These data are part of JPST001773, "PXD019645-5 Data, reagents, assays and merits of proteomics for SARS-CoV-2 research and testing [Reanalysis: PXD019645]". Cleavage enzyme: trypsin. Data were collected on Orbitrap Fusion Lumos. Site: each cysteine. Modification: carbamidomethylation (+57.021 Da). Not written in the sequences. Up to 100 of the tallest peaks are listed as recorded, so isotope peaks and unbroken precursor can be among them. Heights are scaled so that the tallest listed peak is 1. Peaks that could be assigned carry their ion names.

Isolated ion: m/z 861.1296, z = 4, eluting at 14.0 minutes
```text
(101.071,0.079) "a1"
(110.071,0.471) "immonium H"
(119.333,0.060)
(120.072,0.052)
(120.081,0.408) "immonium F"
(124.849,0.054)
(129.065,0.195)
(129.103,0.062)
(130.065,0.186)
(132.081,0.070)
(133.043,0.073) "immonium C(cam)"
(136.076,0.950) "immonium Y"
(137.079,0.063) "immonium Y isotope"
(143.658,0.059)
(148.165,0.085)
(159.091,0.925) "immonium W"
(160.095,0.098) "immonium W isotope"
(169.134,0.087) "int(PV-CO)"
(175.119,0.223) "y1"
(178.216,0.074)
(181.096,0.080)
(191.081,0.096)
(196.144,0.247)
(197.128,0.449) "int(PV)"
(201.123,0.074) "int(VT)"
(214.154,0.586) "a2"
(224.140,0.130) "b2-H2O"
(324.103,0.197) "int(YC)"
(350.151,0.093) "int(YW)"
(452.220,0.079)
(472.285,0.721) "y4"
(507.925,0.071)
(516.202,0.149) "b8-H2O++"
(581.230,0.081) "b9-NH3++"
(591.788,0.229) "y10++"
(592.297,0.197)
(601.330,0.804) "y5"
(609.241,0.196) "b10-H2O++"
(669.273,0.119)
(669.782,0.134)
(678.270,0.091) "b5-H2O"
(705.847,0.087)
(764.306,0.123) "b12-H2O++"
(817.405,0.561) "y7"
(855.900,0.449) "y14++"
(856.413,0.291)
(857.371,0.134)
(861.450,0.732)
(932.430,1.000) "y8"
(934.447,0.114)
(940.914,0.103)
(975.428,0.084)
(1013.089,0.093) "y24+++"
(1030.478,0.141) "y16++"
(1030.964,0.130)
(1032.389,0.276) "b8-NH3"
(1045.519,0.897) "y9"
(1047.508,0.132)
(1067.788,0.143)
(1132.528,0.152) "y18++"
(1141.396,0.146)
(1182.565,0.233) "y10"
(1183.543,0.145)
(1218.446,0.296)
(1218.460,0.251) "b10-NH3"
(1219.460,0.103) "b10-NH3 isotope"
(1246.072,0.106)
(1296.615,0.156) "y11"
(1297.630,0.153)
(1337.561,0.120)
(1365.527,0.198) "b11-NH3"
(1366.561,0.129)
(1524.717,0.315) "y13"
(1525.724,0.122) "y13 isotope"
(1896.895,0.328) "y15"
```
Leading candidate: QIYCMTHDEGFYWWDLNHLDTDEPVTR (prob. 0.99)
Modified residues: only the fixed ones
Elemental formula: C154H213N39O48S2
Calculated mass: 3440.4867 Da
Share of listed intensity explained: 72%
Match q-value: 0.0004
Precursor neutral mass: 3440.489 Da
Order taken from the database: Q1-Y3, C4-E9, G10-F11, D15-L16, T21-D22, P24-T26